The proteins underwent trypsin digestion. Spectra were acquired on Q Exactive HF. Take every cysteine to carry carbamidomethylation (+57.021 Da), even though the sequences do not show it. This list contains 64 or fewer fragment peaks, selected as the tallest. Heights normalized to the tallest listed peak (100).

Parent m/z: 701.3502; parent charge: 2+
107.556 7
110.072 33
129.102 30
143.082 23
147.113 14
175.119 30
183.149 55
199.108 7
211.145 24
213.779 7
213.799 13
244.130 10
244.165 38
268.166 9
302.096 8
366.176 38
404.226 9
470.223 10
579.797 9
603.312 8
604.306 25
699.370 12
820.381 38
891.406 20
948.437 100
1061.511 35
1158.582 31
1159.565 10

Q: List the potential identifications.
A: AATPLGASEAETGAR [confident, 99%]

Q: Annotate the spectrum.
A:
m/z 175.119: y1
m/z 404.226: y4
m/z 604.306: y6
m/z 820.381: y8
m/z 891.406: y9
m/z 948.437: y10
m/z 1061.511: y11
m/z 1158.582: y12
m/z 579.797: y12++
m/z 143.082: b2
m/z 244.130: b3
m/z 183.149: PL-CO internal
m/z 199.108: TP internal
m/z 211.145: PL internal
m/z 268.166: PLG internal

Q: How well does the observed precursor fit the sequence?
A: Theoretical m/z 701.3521; mass error -2.7 ppm.